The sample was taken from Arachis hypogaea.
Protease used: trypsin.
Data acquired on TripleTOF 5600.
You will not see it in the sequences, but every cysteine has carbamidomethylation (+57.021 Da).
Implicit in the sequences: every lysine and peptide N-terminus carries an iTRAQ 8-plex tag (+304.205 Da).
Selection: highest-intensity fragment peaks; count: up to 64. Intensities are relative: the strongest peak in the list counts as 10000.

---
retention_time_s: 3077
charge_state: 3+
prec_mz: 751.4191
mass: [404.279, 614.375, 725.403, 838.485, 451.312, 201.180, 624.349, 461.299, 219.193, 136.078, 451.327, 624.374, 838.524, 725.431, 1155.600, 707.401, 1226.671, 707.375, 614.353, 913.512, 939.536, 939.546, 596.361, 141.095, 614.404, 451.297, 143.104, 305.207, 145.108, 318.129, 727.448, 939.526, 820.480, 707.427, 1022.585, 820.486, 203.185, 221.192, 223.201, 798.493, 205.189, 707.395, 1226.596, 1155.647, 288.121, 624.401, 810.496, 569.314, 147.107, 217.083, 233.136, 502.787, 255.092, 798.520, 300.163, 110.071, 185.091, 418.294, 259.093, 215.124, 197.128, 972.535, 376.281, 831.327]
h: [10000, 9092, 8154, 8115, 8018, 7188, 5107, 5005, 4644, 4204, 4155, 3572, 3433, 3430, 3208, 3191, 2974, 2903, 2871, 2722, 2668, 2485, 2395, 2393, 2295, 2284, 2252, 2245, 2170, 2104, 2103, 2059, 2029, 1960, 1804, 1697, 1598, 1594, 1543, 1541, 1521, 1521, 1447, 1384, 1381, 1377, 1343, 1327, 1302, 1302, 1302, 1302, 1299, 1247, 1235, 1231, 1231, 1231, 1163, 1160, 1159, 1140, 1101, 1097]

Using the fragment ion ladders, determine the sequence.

Neutral precursor mass: 2251.235 Da, from m/z 751.4191 at charge 3+.

y series, read from the C-terminus, beginning at water plus a proton (19.018):
y1 451.312: +432.294 = K(+304.21)
y2 614.375: +163.063 = Y
y3 727.448: +113.073 = L/I
y4 798.493: +71.045 = A
y5 913.512: +115.019 = D
Remainder from the last y ion to MH+: 1338.73 = residues left unassigned

b series | from N-terminus | start H+ (1.007):
b1 404.279: +403.272 = V with the terminal +304.21
b2 461.299: +57.020 = G
b3 624.374: +163.075 = Y
b4 725.403: +101.029 = T
b5 838.485: +113.082 = L/I
b6 939.546: +101.061 = T
b ion 1226.671: +287.125 = a gap that may be M + R, or T + W (this step gives no order)

b 1226.671 plus y 913.512 differs from the neutral mass plus two protons by 113.07 = L/I

From these steps alone: VGYTLT(287.125 Da)LDALYK. I and L are not distinguished.

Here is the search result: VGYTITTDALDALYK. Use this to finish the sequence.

287.125 Da is TDA, whose residues add up to 287.112.
The whole peptide comes to 2251.256 Da, against 2251.235 measured.

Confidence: firm, 99%
Fragment ions:
  136.08 imm(Y)
  305.21 intact tag
  318.13 int. TTD
  376.28 a1
  404.28 b1
  451.31 y1
  461.30 b2
  596.36 a3
  614.38 y2
  624.37 b3
  707.40 b4-H2O
  725.40 b4
  727.45 y3
  798.49 y4
  810.50 a5
  820.49 b5-H2O
  838.49 b5
  913.51 y5
  939.55 b6
  1022.59 b7-H2O
  1155.60 b8
  1226.67 b9